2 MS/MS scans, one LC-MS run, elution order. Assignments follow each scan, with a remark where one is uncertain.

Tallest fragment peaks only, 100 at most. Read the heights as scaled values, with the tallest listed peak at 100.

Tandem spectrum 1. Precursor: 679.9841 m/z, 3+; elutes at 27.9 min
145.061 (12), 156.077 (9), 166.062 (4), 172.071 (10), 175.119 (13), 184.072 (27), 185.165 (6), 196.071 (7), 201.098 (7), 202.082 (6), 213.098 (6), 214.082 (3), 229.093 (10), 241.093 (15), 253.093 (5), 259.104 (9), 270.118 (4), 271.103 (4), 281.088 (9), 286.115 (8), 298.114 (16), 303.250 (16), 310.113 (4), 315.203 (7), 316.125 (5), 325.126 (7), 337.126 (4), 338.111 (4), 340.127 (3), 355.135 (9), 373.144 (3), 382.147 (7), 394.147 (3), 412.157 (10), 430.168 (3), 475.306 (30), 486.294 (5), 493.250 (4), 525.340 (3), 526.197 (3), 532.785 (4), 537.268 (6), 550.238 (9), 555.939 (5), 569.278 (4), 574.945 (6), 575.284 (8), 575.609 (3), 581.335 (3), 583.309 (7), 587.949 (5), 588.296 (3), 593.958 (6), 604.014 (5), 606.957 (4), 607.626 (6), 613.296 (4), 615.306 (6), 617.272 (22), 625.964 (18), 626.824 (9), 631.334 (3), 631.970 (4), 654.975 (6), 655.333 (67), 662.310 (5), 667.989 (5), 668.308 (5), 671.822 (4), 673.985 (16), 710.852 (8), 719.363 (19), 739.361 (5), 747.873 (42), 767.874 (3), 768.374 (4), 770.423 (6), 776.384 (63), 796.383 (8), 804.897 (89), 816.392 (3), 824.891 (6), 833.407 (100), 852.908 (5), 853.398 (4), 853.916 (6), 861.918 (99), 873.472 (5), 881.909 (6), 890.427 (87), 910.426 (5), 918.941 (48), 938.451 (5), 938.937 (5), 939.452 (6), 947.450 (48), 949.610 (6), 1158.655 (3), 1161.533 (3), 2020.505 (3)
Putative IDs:
#1 GSGGGGGGGGQGSTNYGK(+56.03)SQRR 80%
Peak labels:
mz,ion
145.061,b2
172.071,internal GGG
175.119,y1
184.072,b3-H2O
202.082,b3
229.093,internal GGGG
241.093,b4-H2O
259.104,b4
298.114,b5-H2O
316.125,b5
355.135,b6-H2O
373.144,b6
412.157,b7-H2O
430.168,b7
526.197,b9-H2O
532.785,y8²⁺
583.309,y9²⁺
626.824,y10²⁺
631.970,y20³⁺
655.333,y11²⁺
673.985,prec-H2O³⁺
710.852,y12-NH3²⁺
719.363,y12²⁺
739.361,y13-NH3²⁺
747.873,y13²⁺
767.874,y14-NH3²⁺
768.374,y14-NH3²⁺ isotope
770.423,y6-NH3
776.384,y14²⁺
796.383,y15-NH3²⁺
804.897,y15²⁺
824.891,y16-NH3²⁺
833.407,y16²⁺
852.908,y17-H2O²⁺
853.398,y17-NH3²⁺
861.918,y17²⁺
881.909,y18-NH3²⁺
890.427,y18²⁺
910.426,y19-NH3²⁺
918.941,y19²⁺
938.451,y20-H2O²⁺
938.937,y20-NH3²⁺
947.450,y20²⁺

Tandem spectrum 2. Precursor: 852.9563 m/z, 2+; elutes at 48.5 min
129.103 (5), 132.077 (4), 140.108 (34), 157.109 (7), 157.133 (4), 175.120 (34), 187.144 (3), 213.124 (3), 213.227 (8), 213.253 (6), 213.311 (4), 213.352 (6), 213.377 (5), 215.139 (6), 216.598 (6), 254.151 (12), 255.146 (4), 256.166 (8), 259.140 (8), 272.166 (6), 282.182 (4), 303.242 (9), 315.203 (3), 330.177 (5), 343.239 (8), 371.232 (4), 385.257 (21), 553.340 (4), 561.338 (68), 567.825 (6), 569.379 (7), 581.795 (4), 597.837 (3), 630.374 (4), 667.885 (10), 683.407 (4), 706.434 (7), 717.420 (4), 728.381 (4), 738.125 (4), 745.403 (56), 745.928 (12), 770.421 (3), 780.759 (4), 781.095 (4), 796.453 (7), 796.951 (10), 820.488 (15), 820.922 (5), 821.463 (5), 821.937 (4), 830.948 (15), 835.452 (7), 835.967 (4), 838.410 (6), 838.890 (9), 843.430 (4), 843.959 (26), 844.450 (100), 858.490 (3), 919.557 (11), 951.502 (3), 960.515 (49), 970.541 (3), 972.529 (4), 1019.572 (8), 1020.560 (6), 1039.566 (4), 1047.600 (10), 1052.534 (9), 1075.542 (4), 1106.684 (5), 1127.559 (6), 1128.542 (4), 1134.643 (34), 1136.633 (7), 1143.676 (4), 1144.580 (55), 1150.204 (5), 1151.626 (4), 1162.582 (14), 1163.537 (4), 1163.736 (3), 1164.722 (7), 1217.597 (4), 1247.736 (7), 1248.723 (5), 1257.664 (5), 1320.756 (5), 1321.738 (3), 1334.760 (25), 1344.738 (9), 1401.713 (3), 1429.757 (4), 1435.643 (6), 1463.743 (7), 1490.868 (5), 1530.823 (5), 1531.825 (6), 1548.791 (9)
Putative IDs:
#1 RFK(+56.03)AADLNGDLTATR 90%
Modifications: propionylation on K3
Mass error: +1.5 ppm
Protein match: Reticulocalbin-1 (RCN1, Q15293)
Peak labels:
mz,ion
157.109,y1-H2O
175.120,y1
187.144,internal LT-CO
215.139,internal LT
256.166,internal K(+56.03)A
259.140,y2-NH3
330.177,y3-NH3
561.338,y5
630.374,b5
728.381,b6-NH3
745.403,b6
843.959,prec-H2O²⁺
844.450,prec-NH3²⁺
858.490,b7
960.515,y9
972.529,b8
1075.542,y10
1127.559,b10-NH3
1144.580,b10
1257.664,b11
1429.757,b13

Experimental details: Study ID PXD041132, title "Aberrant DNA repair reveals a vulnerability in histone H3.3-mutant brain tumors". Taxonomy: Homo sapiens. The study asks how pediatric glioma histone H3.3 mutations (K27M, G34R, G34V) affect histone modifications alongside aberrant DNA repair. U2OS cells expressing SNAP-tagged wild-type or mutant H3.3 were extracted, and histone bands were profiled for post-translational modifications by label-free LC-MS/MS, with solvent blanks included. Sample details: strain: U2OS; material: cells (histone gel bands from total extract). Digestion was done with trypsin. Instrument: Q Exactive HF, HCD.